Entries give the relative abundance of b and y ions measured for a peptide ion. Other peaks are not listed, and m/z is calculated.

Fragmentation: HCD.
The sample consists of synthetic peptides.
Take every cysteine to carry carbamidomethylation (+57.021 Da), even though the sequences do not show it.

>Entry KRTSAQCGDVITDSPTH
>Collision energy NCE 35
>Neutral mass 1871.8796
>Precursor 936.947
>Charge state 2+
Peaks
MZ=156.0768 | intensity=1000 | ann=y1
MZ=354.1772 | intensity=560 | ann=y3
MZ=441.2092 | intensity=350 | ann=y4
MZ=1004.4578 | intensity=260 | ann=b9
MZ=257.1244 | intensity=180 | ann=y2
MZ=1432.6849 | intensity=180 | ann=b13
MZ=657.2839 | intensity=170 | ann=y6
MZ=1216.6102 | intensity=130 | ann=b11
MZ=1103.5262 | intensity=120 | ann=b10
MZ=502.7325 | intensity=70 | ann=b9(2+)
MZ=859.4124 | intensity=70 | ann=b16(2+)
MZ=869.4363 | intensity=70 | ann=y8
MZ=760.3621 | intensity=60 | ann=b14(2+)
MZ=552.2667 | intensity=50 | ann=b10(2+)
MZ=556.2361 | intensity=50 | ann=y5
MZ=770.3679 | intensity=50 | ann=y7
MZ=672.3787 | intensity=40 | ann=b6
//

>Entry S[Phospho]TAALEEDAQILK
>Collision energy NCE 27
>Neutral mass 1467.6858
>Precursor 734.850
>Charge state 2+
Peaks
MZ=945.4888 | intensity=1000 | ann=y8
MZ=1058.5729 | intensity=860 | ann=y9
MZ=1129.6100 | intensity=750 | ann=y10
MZ=340.0904 | intensity=510 | ann=b3
MZ=816.4462 | intensity=470 | ann=y7
MZ=411.1275 | intensity=320 | ann=b4
MZ=687.4036 | intensity=190 | ann=y6
MZ=147.1128 | intensity=160 | ann=y1
MZ=260.1969 | intensity=130 | ann=y2
MZ=269.0533 | intensity=130 | ann=b2
MZ=572.3766 | intensity=120 | ann=y5
MZ=373.2809 | intensity=100 | ann=y3
MZ=1200.6471 | intensity=90 | ann=y11
MZ=501.3395 | intensity=70 | ann=y4
MZ=600.8271 | intensity=60 | ann=y11(2+)
MZ=529.7900 | intensity=50 | ann=y9(2+)
MZ=524.2116 | intensity=40 | ann=b5
MZ=565.3086 | intensity=30 | ann=y10(2+)
MZ=1209.5035 | intensity=20 | ann=b11
//

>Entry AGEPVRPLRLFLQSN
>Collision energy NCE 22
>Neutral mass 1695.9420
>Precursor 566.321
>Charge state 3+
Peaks
MZ=739.4355 | intensity=1000 | ann=b13(2+)
MZ=782.9515 | intensity=600 | ann=b14(2+)
MZ=720.4277 | intensity=590 | ann=y12(2+)
MZ=220.0928 | intensity=410 | ann=y2
MZ=133.0608 | intensity=330 | ann=y1
MZ=675.4062 | intensity=200 | ann=b12(2+)
MZ=258.1085 | intensity=170 | ann=b3
MZ=129.0659 | intensity=100 | ann=b2
MZ=813.4597 | intensity=70 | ann=y14(2+)
MZ=618.8642 | intensity=60 | ann=b11(2+)
MZ=784.9490 | intensity=50 | ann=y13(2+)
MZ=348.1514 | intensity=30 | ann=y3
MZ=545.3300 | intensity=20 | ann=b10(2+)
MZ=671.9013 | intensity=10 | ann=y11(2+)
//

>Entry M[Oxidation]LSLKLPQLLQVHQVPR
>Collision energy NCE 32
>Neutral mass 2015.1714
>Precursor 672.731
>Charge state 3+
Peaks
MZ=657.8857 | intensity=1000 | ann=y11(2+)
MZ=636.3576 | intensity=840 | ann=y5
MZ=863.4846 | intensity=630 | ann=y7
MZ=735.4260 | intensity=480 | ann=y6
MZ=261.1267 | intensity=460 | ann=b2
MZ=499.2987 | intensity=370 | ann=y4
MZ=714.4277 | intensity=370 | ann=y12(2+)
MZ=976.5687 | intensity=330 | ann=y8
MZ=272.1717 | intensity=320 | ann=y2
MZ=878.5333 | intensity=290 | ann=y15(2+)
MZ=1314.7640 | intensity=280 | ann=y11
MZ=778.4752 | intensity=260 | ann=y13(2+)
MZ=318.6824 | intensity=250 | ann=y5(2+)
MZ=175.1190 | intensity=230 | ann=y1
MZ=464.2702 | intensity=220 | ann=b8(2+)
MZ=702.4219 | intensity=210 | ann=b6
MZ=348.1588 | intensity=190 | ann=b3
MZ=371.2401 | intensity=190 | ann=y3
MZ=520.8123 | intensity=180 | ann=b9(2+)
MZ=1089.6527 | intensity=160 | ann=y9
MZ=488.7880 | intensity=140 | ann=y8(2+)
MZ=927.5332 | intensity=140 | ann=b8
MZ=1040.6173 | intensity=120 | ann=b9
MZ=368.2166 | intensity=100 | ann=y6(2+)
MZ=545.3300 | intensity=100 | ann=y9(2+)
MZ=835.0172 | intensity=100 | ann=y14(2+)
MZ=577.3543 | intensity=70 | ann=b10(2+)
MZ=432.2459 | intensity=60 | ann=y7(2+)
MZ=589.3378 | intensity=60 | ann=b5
MZ=873.0107 | intensity=50 | ann=b15(2+)
MZ=1153.7013 | intensity=50 | ann=b10
MZ=400.2409 | intensity=40 | ann=b7(2+)
MZ=461.2428 | intensity=40 | ann=b4
MZ=1217.7113 | intensity=40 | ann=y10
MZ=609.3593 | intensity=30 | ann=y10(2+)
MZ=759.4473 | intensity=30 | ann=b13(2+)
MZ=186.1237 | intensity=20 | ann=y3(2+)
MZ=935.0753 | intensity=20 | ann=y16(2+)
MZ=1380.8284 | intensity=20 | ann=b12
MZ=1427.8481 | intensity=20 | ann=y12
//

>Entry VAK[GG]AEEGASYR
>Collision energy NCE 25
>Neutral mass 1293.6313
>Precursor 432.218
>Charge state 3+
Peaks
MZ=553.2729 | intensity=1000 | ann=y5
MZ=425.2143 | intensity=900 | ann=y3
MZ=562.7702 | intensity=480 | ann=y9(2+)
MZ=682.3155 | intensity=440 | ann=y6
MZ=598.2888 | intensity=360 | ann=y10(2+)
MZ=496.2514 | intensity=340 | ann=y4
MZ=338.1823 | intensity=220 | ann=y2
MZ=882.3952 | intensity=220 | ann=y8
MZ=171.1128 | intensity=210 | ann=b2
MZ=613.3304 | intensity=160 | ann=b5
MZ=811.3581 | intensity=160 | ann=y7
MZ=799.3945 | intensity=100 | ann=b7
MZ=175.1190 | intensity=90 | ann=y1
MZ=248.6293 | intensity=70 | ann=y4(2+)
MZ=484.2878 | intensity=70 | ann=b4
MZ=213.1108 | intensity=60 | ann=y3(2+)
MZ=371.6901 | intensity=60 | ann=b6(2+)
MZ=413.2507 | intensity=60 | ann=b3
MZ=307.1689 | intensity=50 | ann=b5(2+)
MZ=560.7671 | intensity=50 | ann=b10(2+)
MZ=742.3730 | intensity=50 | ann=b6
MZ=400.2009 | intensity=30 | ann=b7(2+)
MZ=207.1290 | intensity=20 | ann=b3(2+)
//

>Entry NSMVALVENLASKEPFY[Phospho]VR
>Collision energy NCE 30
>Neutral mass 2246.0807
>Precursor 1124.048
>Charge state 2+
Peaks
MZ=761.3382 | intensity=1000 | ann=y5
MZ=333.1227 | intensity=420 | ann=b3
MZ=1176.5449 | intensity=390 | ann=y9
MZ=1105.5078 | intensity=340 | ann=y8
MZ=503.2282 | intensity=330 | ann=b5
MZ=616.3123 | intensity=300 | ann=b6
MZ=432.1911 | intensity=260 | ann=b4
MZ=175.1190 | intensity=240 | ann=y1
MZ=1532.7145 | intensity=200 | ann=y12
MZ=908.4557 | intensity=190 | ann=y15(2+)
MZ=1018.4758 | intensity=180 | ann=y7
MZ=1403.6719 | intensity=180 | ann=y11
MZ=1631.7830 | intensity=110 | ann=y13
MZ=890.3808 | intensity=90 | ann=y6
MZ=1289.6289 | intensity=90 | ann=y10
MZ=202.0822 | intensity=80 | ann=b2
MZ=872.9371 | intensity=80 | ann=y14(2+)
MZ=957.9899 | intensity=80 | ann=y16(2+)
MZ=274.1874 | intensity=60 | ann=y2
//

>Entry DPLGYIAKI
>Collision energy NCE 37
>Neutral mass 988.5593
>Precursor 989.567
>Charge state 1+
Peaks
MZ=383.1925 | intensity=1000 | ann=b4
MZ=546.2559 | intensity=430 | ann=b5
MZ=326.1711 | intensity=260 | ann=b3
MZ=213.0870 | intensity=220 | ann=b2
MZ=260.1969 | intensity=220 | ann=y2
MZ=659.3399 | intensity=110 | ann=b6
MZ=331.2340 | intensity=100 | ann=y3
MZ=444.3181 | intensity=40 | ann=y4
MZ=874.5397 | intensity=40 | ann=y8
//

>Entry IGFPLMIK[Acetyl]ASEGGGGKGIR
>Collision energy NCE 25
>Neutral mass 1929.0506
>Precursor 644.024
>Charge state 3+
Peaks
MZ=806.9456 | intensity=1000 | ann=y16(2+)
MZ=908.9905 | intensity=340 | ann=y18(2+)
MZ=701.8772 | intensity=190 | ann=y14(2+)
MZ=636.3569 | intensity=110 | ann=y13(2+)
MZ=758.4193 | intensity=110 | ann=y15(2+)
MZ=880.4798 | intensity=90 | ann=y17(2+)
MZ=318.1812 | intensity=80 | ann=b3
MZ=579.8149 | intensity=70 | ann=y12(2+)
MZ=171.1128 | intensity=40 | ann=b2
MZ=494.7621 | intensity=30 | ann=y11(2+)
MZ=701.4053 | intensity=30 | ann=y8
MZ=415.2340 | intensity=20 | ann=b4
MZ=528.3181 | intensity=20 | ann=b5
MZ=659.3585 | intensity=20 | ann=b6
MZ=830.4479 | intensity=20 | ann=y9
MZ=917.4799 | intensity=20 | ann=y10
MZ=988.5170 | intensity=20 | ann=y11
MZ=351.2063 | intensity=10 | ann=y8(2+)
MZ=772.4426 | intensity=10 | ann=b7
MZ=1158.6226 | intensity=10 | ann=y12
//

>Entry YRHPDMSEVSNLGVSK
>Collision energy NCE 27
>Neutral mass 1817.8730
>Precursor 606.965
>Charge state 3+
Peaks
MZ=704.3937 | intensity=1000 | ann=y7
MZ=508.7164 | intensity=950 | ann=b8(2+)
MZ=335.1588 | intensity=680 | ann=b5(2+)
MZ=803.4622 | intensity=560 | ann=y8
MZ=558.2505 | intensity=430 | ann=b9(2+)
MZ=457.2306 | intensity=370 | ann=b3
MZ=444.1951 | intensity=330 | ann=b7(2+)
MZ=1016.4254 | intensity=290 | ann=b8
MZ=1019.5367 | intensity=280 | ann=y10
MZ=400.6790 | intensity=270 | ann=b6(2+)
MZ=681.8321 | intensity=270 | ann=y13(2+)
MZ=234.1448 | intensity=230 | ann=y2
MZ=932.5048 | intensity=230 | ann=y9
MZ=617.3617 | intensity=220 | ann=y6
MZ=390.2347 | intensity=210 | ann=y4
MZ=743.8408 | intensity=210 | ann=b13(2+)
MZ=669.3104 | intensity=190 | ann=b5
MZ=601.7666 | intensity=140 | ann=b10(2+)
MZ=1150.5773 | intensity=140 | ann=y11
MZ=800.3508 | intensity=130 | ann=b6
MZ=658.7880 | intensity=120 | ann=b11(2+)
MZ=320.1717 | intensity=110 | ann=b2
MZ=503.3188 | intensity=100 | ann=y5
MZ=715.3301 | intensity=90 | ann=b12(2+)
MZ=887.3829 | intensity=90 | ann=b7
MZ=147.1128 | intensity=80 | ann=y1
MZ=402.2347 | intensity=80 | ann=y8(2+)
MZ=793.3750 | intensity=80 | ann=b14(2+)
MZ=1115.4939 | intensity=50 | ann=b9
MZ=750.3616 | intensity=40 | ann=y14(2+)
MZ=836.8911 | intensity=30 | ann=b15(2+)
MZ=229.1190 | intensity=20 | ann=b3(2+)
MZ=333.2133 | intensity=20 | ann=y3
MZ=510.2720 | intensity=20 | ann=y10(2+)
MZ=1265.6042 | intensity=20 | ann=y12
MZ=352.7005 | intensity=10 | ann=y7(2+)
//

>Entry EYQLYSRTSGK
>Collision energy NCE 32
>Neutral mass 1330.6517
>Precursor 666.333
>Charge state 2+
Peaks
MZ=798.4105 | intensity=1000 | ann=y7
MZ=911.4945 | intensity=800 | ann=y8
MZ=635.3471 | intensity=560 | ann=y6
MZ=421.1718 | intensity=350 | ann=b3
MZ=1039.5531 | intensity=330 | ann=y9
MZ=520.2802 | intensity=260 | ann=y9(2+)
MZ=601.8118 | intensity=180 | ann=y10(2+)
MZ=204.1343 | intensity=130 | ann=y2
MZ=293.1132 | intensity=130 | ann=b2
MZ=548.3151 | intensity=90 | ann=y5
MZ=147.1128 | intensity=80 | ann=y1
MZ=291.1663 | intensity=80 | ann=y3
MZ=534.2559 | intensity=80 | ann=b4
MZ=392.2140 | intensity=60 | ann=y4
MZ=456.2509 | intensity=60 | ann=y8(2+)
MZ=1185.5535 | intensity=50 | ann=b10
MZ=1128.5320 | intensity=40 | ann=b9
MZ=399.7089 | intensity=30 | ann=y7(2+)
MZ=940.4523 | intensity=30 | ann=b7
MZ=1041.5000 | intensity=20 | ann=b8
MZ=697.3192 | intensity=10 | ann=b5
MZ=1202.6165 | intensity=10 | ann=y10
//